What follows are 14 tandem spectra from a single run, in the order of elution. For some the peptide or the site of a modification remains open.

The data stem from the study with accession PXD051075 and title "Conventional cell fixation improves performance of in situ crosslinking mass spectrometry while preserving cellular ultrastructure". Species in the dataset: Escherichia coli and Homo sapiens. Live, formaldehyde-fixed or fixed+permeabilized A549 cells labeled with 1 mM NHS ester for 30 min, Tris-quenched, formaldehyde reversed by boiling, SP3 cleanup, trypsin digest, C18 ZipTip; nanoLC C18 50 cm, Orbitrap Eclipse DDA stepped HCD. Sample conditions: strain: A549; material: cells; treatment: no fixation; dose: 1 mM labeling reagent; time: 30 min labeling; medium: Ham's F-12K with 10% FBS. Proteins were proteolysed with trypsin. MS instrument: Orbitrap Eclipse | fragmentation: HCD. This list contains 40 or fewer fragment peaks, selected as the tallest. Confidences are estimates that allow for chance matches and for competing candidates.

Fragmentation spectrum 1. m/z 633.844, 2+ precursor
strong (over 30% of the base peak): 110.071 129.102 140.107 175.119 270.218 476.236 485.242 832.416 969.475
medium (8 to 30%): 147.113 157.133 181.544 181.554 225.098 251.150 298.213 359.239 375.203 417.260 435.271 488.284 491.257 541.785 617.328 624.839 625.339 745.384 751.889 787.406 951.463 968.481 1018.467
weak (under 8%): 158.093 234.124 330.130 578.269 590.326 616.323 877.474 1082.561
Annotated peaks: 110.071 [H immonium] | 157.133 [a1] | 158.093 [y1-NH3] | 175.119 [y1] | 225.098 [int HS] | 251.150 [int IH] | 270.218 [a2] | 298.213 [b2] | 330.130 [int EEA] | 359.239 [y3] | 417.260 [b3-H2O] | 435.271 [b3] | 476.236 [y8-H2O^2] | 485.242 [y8^2] | 488.284 [y4] | 541.785 [y9^2] | 617.328 [y5] | 624.839 [precursor-H2O^2] | 625.339 [precursor-H2O^2 M+1] | 745.384 [y6] | 832.416 [y7] | 951.463 [y8-H2O] | 969.475 [y8] | 1082.561 [y9]
Interpretation: K[Propionyl]IHSQEEALR
Assignment confidence: 80%
Alternatives: [Propionyl]-KIHSQEEALR, probability 10%

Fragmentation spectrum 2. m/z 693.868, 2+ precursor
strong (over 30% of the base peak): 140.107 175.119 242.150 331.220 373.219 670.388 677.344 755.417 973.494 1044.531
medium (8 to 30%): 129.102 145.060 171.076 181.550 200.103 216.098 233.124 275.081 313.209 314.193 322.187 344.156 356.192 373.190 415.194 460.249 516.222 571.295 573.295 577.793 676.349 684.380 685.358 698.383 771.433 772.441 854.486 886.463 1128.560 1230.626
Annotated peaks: 175.119 [y1] | 242.150 [b2] | 313.209 [y2-H2O] | 314.193 [y2-NH3] | 331.220 [y2] | 356.192 [b3] | 516.222 [b4] | 571.295 [y5-NH3] | 573.295 [y10^2] | 684.380 [y6-NH3] | 685.358 [precursor-NH3^2] | 755.417 [y7-NH3] | 772.441 [y7] | 854.486 [y8-NH3] | 1128.560 [y10-NH3]
Interpretation: GK[Propionyl]NC[Carbamidomethyl]VAIAADRR
Assignment confidence: 90%
Alternatives: -

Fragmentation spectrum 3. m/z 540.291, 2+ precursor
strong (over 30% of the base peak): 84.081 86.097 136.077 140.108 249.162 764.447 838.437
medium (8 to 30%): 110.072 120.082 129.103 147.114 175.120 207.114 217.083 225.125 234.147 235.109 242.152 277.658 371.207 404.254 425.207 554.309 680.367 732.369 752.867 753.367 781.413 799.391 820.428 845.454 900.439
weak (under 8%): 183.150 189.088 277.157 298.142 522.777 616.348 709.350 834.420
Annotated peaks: 84.081 [K-NH3 immonium] | 86.097 [L/I immonium] | 120.082 [F immonium] | 129.103 [y1-H2O] | 147.114 [y1] | 225.125 [b2-NH3] | 242.152 [b2] | 404.254 [y4] | 680.367 [y6] | 781.413 [y7] | 820.428 [y8-H2O] | 838.437 [y8]
Interpretation: GK[Propionyl]GTFESGLK
Assignment confidence: 90%
Alternatives: -

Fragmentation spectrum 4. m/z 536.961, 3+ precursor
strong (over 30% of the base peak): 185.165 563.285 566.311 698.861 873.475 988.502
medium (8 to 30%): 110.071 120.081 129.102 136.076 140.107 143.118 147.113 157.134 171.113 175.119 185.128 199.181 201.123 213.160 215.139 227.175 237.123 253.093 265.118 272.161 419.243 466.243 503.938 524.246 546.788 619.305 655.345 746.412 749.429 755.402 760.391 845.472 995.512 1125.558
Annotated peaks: 110.071 [H immonium] | 120.081 [F immonium] | 143.118 [int LG-CO] | 171.113 [int LG] | 175.119 [y1] | 185.165 [a2] | 201.123 [int IS] | 213.160 [b2] | 253.093 [int HD] | 272.161 [int SK[Propionyl]] | 419.243 [y3] | 466.243 [y11^3] | 503.938 [y12^3] | 524.246 [int SK[Propionyl]HD] | 563.285 [y9^2] | 566.311 [y4] | 655.345 [y10^2] | 698.861 [y11^2] | 755.402 [y12^2] | 760.391 [y6] | 873.475 [y7] | 988.502 [y8] | 1125.558 [y9]
Interpretation: VISK[Propionyl]HDLGHFMLR
Assignment confidence: 90%
Alternatives: -

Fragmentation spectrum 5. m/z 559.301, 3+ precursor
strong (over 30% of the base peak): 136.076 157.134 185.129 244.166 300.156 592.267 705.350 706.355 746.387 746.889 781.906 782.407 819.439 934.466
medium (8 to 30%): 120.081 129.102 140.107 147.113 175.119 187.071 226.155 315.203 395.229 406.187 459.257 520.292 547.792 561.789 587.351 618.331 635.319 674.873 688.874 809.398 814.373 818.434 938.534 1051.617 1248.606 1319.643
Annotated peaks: 129.102 [y1-H2O] | 136.076 [Y immonium] | 147.113 [y1] | 157.134 [a2] | 185.129 [b2] | 226.155 [y2-H2O] | 244.166 [y2] | 300.156 [b3] | 315.203 [y3] | 688.874 [y11^2] | 746.387 [y12^2] | 746.889 [y12^2 M+1] | 781.906 [y13^2] | 782.407 [y13^2 M+1] | 938.534 [y7] | 1051.617 [y8] | 1248.606 [b10]
Interpretation: IADMGHLK[Propionyl]YYLAPK
Assignment confidence: 65%
Alternatives: -

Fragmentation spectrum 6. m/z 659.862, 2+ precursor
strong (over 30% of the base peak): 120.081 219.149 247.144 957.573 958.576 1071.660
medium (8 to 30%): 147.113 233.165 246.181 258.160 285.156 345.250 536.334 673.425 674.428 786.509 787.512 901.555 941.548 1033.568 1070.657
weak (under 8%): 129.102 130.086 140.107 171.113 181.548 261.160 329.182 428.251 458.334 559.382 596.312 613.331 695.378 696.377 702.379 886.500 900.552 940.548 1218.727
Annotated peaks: 120.081 [F immonium] | 258.160 [a2] | 702.379 [y6] | 886.500 [y7] | 1033.568 [y8]
Interpretation: WVFK[Propionyl]EEGVLR
Assignment confidence: 40%
Alternatives: -

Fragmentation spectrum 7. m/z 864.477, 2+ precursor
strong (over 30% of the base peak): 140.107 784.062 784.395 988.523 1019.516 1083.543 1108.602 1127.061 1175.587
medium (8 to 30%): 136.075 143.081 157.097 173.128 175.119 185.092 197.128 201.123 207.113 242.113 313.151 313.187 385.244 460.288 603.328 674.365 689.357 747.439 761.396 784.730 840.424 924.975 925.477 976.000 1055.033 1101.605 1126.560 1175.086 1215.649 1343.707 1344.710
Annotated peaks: 173.128 [a2] | 175.119 [y1] | 201.123 [b2] | 385.244 [b3] | 603.328 [y5] | 674.365 [y6] | 761.396 [y7] | 988.523 [y9] | 1101.605 [y10] | 1108.602 [b10-NH3] | 1215.649 [y11] | 1343.707 [y12] | 1344.710 [y12 M+1]
Interpretation: SLK[Propionyl]QNINLSAPIMSR
Assignment confidence: 90%
Alternatives: -

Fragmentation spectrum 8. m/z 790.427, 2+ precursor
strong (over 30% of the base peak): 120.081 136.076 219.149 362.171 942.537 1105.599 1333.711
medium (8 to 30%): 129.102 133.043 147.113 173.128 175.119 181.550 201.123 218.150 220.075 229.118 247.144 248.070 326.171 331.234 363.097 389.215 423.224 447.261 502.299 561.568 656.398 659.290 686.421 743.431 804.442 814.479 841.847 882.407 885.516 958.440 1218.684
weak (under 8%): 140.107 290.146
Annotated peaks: 120.081 [F immonium] | 136.076 [Y immonium] | 175.119 [y1] | 201.123 [int DL-CO] | 219.149 [a2] | 229.118 [int DL] | 247.144 [b2] | 290.146 [y2] | 362.171 [b3] | 389.215 [y3] | 502.299 [y4] | 686.421 [y5] | 814.479 [y6] | 885.516 [y7] | 942.537 [y8] | 1105.599 [y9] | 1218.684 [y10] | 1333.711 [y11]
Interpretation: FVDLYGAQK[Propionyl]IVDR
Assignment confidence: 90%
Alternatives: -

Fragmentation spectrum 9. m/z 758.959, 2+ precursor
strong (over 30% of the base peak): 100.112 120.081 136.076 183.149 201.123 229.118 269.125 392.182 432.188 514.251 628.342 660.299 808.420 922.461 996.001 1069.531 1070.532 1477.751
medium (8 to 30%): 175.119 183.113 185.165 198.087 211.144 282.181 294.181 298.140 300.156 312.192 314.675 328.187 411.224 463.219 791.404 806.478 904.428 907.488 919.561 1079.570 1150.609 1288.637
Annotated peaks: 136.076 [Y immonium] | 185.165 [a2] | 806.478 [y6] | 919.561 [y7]
Interpretation: LVGQSIIAYLQKK[Propionyl]
Assignment confidence: 25%
Alternatives: LVGQSIIAYLQK[Propionyl]K, probability 15%

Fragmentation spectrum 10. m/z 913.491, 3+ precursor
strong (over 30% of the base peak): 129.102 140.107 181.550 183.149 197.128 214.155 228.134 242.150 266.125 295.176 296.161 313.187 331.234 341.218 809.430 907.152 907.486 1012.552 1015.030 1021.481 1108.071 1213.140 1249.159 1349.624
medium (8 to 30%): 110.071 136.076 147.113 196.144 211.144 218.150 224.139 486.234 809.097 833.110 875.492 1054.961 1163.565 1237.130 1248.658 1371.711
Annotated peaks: 110.071 [H immonium] | 129.102 [y1-H2O] | 136.076 [Y immonium] | 147.113 [y1] | 183.149 [int PI-CO] | 211.144 [int PI] | 214.155 [a2] | 218.150 [y2] | 224.139 [b2-H2O] | 228.134 [int NI] | 242.150 [b2] | 295.176 [b3-H2O] | 296.161 [b3-NH3] | 313.187 [b3] | 331.234 [y3] | 486.234 [int WDK[Propionyl]] | 809.097 [y20^3] | 809.430 [y20^3 M+1] | 907.152 [precursor-H2O^3] | 907.486 [precursor-NH3^3] | 1015.030 [y17^2] | 1108.071 [y18^2] | 1213.140 [y20^2] | 1248.658 [y21^2] | 1249.159 [y21^2 M+1]
Interpretation: QLAPIWDK[Propionyl]LGETYKDHENIVIAK as its M+1 isotope
Assignment confidence: 20%
Alternatives: QLAPIWDKLGETYK[Propionyl]DHENIVIAK as its M+1 isotope, probability 20%

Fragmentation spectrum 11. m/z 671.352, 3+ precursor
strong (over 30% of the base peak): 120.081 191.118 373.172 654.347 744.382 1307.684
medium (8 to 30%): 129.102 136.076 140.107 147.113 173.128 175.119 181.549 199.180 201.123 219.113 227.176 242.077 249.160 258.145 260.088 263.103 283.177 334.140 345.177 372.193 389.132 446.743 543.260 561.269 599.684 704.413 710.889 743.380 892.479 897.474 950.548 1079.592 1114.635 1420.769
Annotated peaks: 120.081 [F immonium] | 129.102 [y1-H2O] | 147.113 [y1] | 191.118 [a2] | 199.180 [int II-CO] | 219.113 [b2] | 227.176 [int II] | 242.077 [int DSG-H2O] | 258.145 [int SGI] | 260.088 [int DSG] | 263.103 [int FD] | 334.140 [b3] | 373.172 [int DSGI] | 654.347 [y10^2] | 704.413 [y5] | 710.889 [y11^2] | 950.548 [y7] | 1079.592 [y8] | 1307.684 [y10] | 1420.769 [y11]
Interpretation: AFDSGIIPMEFVNK[Propionyl]MKK as its M+1 isotope
Assignment confidence: 40%
Alternatives: AFDSGIIPMEFVNKMK[Propionyl]K as its M+1 isotope, probability 35%

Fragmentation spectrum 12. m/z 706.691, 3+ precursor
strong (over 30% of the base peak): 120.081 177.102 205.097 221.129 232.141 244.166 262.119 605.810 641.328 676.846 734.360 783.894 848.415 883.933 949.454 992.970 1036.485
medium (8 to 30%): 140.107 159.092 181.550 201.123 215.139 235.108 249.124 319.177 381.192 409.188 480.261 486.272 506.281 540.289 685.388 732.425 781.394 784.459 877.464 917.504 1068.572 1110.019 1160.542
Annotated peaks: 120.081 [F immonium] | 235.108 [b2] | 244.166 [y2] | 685.388 [y6] | 784.459 [y7]
Interpretation: FSM[Oxidation]PSLK[Propionyl]GEGPEVDVNLPK as its M+2 isotope
Assignment confidence: 40%
Alternatives: -

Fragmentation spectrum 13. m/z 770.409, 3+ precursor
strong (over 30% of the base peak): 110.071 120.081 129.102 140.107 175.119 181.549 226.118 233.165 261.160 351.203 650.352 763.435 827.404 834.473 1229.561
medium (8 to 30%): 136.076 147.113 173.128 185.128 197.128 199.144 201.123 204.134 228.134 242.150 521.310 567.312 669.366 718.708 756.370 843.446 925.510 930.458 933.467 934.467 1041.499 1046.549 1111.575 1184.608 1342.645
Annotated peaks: 120.081 [F immonium] | 129.102 [y1-H2O] | 147.113 [y1] | 204.134 [y2] | 228.134 [int IGG] | 233.165 [a2] | 261.160 [b2] | 351.203 [y3] | 521.310 [y5] | 650.352 [y6] | 763.435 [y7] | 834.473 [y8] | 1046.549 [b10]
Interpretation: LFIGGLNTETNEK[Carboxymethyl]ALEAVFGK
Assignment confidence: 65%
Alternatives: -

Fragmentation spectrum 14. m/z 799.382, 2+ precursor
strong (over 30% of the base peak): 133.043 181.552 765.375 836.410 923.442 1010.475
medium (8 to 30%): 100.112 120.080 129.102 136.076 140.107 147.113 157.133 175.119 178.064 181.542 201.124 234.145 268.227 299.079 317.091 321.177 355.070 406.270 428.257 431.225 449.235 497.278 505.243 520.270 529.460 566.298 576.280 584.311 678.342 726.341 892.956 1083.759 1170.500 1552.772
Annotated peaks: 129.102 [y1-H2O] | 133.043 [C(cam) immonium] | 147.113 [y1] | 234.145 [y2] | 268.227 [b1] | 321.177 [y3] | 428.257 [b2] | 431.225 [y4-H2O] | 449.235 [y4] | 520.270 [y5] | 678.342 [y7] | 765.375 [y8] | 836.410 [y9] | 923.442 [y10] | 1010.475 [y11] | 1170.500 [y12]
Interpretation: [Myristoyl]-GC[Carbamidomethyl]C[Carbamidomethyl]SSASSAAQSSK
Assignment confidence: 85%
Alternatives: -